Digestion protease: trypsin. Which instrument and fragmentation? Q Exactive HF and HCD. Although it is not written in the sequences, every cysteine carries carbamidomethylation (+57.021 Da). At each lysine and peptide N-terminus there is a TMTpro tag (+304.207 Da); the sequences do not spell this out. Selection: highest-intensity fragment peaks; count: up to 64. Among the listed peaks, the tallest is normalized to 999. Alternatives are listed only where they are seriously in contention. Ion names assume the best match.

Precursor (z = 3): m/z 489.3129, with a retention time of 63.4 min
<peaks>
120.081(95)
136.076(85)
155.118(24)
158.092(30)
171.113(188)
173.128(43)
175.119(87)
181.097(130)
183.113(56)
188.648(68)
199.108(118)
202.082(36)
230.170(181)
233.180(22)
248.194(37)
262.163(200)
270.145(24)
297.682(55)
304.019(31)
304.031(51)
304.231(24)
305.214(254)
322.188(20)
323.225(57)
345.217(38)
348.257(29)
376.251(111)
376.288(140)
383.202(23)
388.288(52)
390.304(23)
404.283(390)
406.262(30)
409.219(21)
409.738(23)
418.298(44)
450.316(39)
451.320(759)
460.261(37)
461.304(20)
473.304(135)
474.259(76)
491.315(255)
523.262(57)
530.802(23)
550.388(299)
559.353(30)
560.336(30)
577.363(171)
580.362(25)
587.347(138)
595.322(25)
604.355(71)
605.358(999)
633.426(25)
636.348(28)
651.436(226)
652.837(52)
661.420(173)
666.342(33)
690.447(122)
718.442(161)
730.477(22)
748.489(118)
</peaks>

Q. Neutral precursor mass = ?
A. In daltons, 1464.917, from (m/z − 1.00728) × 3.

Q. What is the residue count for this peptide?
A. A total of 8 residues.

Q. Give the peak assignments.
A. 451.320 = y1 +K; 550.388 = y2 +V; 651.436 = y3 +T; 748.489 = y4 +P; 404.283 = b1 +V; 491.315 = b2 +S; 605.358 = b3 +N; 718.442 = b4 +L; 633.426 = y3-H2O; 730.477 = y4-H2O; 473.304 = b2-H2O; 587.347 = b3-H2O; 376.288 = a1; 577.363 = a3; 690.447 = a4; 171.113 = int(PT-CO); 181.097 = int(PT-H2O); 199.108 = int(PT); 202.082 = int(SN); 305.214 = intact tag

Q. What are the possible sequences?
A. VSNLPTVK (99%)

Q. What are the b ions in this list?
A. b1, b2, b3 and b4.

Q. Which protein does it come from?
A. Glutathione S-transferase alpha-3 (Gsta3, P04904), residues 188 to 195 (other genes whose proteins hold it: 1).

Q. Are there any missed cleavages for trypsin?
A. Count: 0.